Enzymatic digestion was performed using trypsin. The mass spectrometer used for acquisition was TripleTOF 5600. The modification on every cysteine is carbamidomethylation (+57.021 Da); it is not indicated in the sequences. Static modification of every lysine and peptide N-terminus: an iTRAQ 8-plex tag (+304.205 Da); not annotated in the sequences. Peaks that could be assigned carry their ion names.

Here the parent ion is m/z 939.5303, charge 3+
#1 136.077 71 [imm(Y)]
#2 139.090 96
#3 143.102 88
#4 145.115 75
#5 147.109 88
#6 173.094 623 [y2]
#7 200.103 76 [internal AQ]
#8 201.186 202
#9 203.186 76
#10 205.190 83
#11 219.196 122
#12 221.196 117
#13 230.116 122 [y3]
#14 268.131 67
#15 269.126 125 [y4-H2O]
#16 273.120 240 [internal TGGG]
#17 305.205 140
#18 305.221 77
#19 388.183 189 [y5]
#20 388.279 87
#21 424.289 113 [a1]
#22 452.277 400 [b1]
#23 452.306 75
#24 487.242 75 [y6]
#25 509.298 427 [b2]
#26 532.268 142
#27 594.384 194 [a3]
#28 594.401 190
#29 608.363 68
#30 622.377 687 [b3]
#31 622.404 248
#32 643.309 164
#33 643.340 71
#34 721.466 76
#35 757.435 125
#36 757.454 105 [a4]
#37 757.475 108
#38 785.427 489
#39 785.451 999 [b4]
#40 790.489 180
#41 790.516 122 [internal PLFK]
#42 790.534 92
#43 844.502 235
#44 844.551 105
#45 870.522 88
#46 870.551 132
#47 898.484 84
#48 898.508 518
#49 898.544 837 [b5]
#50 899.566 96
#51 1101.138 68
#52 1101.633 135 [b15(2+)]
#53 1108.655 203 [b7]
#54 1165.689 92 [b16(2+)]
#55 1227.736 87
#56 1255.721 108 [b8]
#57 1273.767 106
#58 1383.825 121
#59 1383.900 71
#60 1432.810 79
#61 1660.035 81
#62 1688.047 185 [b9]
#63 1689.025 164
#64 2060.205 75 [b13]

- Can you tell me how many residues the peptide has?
  Number of residues: 22.

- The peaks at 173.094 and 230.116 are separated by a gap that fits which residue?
  It works out to 57.022, which fits glycine (G) (residue mass 57.021).

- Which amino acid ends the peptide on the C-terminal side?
  Proline, written P.

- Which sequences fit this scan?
  - FGLYLPLFKPSTSAAQVTGGGP [confident, 99%]